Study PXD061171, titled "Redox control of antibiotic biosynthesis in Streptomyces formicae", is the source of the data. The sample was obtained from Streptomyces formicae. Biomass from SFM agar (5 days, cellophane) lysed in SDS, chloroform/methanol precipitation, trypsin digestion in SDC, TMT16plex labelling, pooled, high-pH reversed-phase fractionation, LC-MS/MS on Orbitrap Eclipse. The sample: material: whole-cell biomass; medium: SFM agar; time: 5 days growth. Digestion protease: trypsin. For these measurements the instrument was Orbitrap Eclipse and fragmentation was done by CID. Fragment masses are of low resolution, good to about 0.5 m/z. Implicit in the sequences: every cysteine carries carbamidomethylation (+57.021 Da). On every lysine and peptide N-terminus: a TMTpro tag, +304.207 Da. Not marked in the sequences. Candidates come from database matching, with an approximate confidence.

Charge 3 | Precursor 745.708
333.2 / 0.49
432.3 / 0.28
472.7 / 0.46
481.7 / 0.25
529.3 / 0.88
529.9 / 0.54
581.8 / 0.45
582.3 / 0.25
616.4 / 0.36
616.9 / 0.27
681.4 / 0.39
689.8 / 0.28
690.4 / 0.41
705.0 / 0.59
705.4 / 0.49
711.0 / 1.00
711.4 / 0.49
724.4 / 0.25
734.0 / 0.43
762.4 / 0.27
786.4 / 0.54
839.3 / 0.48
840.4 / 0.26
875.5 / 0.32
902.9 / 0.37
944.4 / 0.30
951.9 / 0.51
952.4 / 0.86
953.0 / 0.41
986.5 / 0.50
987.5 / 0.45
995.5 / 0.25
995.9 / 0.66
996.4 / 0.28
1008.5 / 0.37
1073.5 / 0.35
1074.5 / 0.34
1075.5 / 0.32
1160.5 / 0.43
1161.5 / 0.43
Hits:
1) AEEGALSLSSFDYEVSAR, firm, 99%
Formula: C91[13C]7H152N22[15N]2O35
Theoretical neutral mass: 2234.1027 Da
Matched intensity: 40%
Cleavages seen: 11 of 17
Protein match: Beta sliding clamp (KY5_4063, A0A291QBJ8)
Position in protein: 37-54
Protein's organism: Streptomyces formicae
Measured neutral mass: 2234.102 Da
Order not fixed by the main ion series: A1-A5, Y13-E14, A17-R18
Labelled peaks: 333.2 y3 | 432.3 y4 | 724.4 y6 | 839.3 y7 | 986.5 y8 | 1073.5 y9 | 1160.5 y10 | 762.4 b5 | 875.5 b6 | 481.7 b7^2+ | 581.8 b9^2+ | 902.9 b14^2+ | 952.4 b15^2+ | 995.9 b16^2+ | 689.8 b11-18^2+ | 616.4 b10-18^2+ or b3-18 | 840.4 y7 isotope